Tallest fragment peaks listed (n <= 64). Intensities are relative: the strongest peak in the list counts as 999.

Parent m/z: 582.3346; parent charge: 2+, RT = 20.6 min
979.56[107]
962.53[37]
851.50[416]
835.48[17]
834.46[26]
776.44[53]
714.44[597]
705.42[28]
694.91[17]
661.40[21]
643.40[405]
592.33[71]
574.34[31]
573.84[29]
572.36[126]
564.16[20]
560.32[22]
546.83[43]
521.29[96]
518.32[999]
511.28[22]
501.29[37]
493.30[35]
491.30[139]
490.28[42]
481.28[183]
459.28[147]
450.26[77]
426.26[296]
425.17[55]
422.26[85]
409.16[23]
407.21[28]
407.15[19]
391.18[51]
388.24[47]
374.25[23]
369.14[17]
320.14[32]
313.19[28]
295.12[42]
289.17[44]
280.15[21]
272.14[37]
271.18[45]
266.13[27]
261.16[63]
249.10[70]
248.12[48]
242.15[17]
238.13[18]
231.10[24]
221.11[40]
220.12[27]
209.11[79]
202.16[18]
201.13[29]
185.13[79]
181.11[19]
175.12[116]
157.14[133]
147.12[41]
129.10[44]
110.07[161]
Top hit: ALQHAALAVNR
Conf.: 0.99
Other contenders: -
Elemental formula: C50H86N18O14
Share of listed intensity explained: 58%
Bond coverage: 10 of 10
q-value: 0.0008
Protein's organism: Drosophila melanogaster
Annotation:
- y1, 175.12
- y2, 289.17
- y3, 388.24
- y4, 459.28
- y5, 572.36
- y6, 643.40
- y7, 714.44
- y8, 851.50
- y8++, 426.26
- y9, 979.56
- y9++, 490.28
- y10++, 546.83
- b2, 185.13
- b3, 313.19
- b4, 450.26
- b5, 521.29
- b6, 592.33
- b7, 705.42
- y2-NH3, 272.14
- y9-NH3, 962.53
- a2, 157.14
- a4, 422.26
- a5, 493.30
- precursor-NH3++, 573.84
- int(HAA), 280.15
- imm(H), 110.07
- precursor-NH3++ iso1, 574.34

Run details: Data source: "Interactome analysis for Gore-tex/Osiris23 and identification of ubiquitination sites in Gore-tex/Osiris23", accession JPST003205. Source organism: Drosophila melanogaster. Recorded for this sample: strain: Schneider 2 (S2) cells; material: cultured cells; medium: Sf-900II serum-free medium. For digestion, trypsin was used.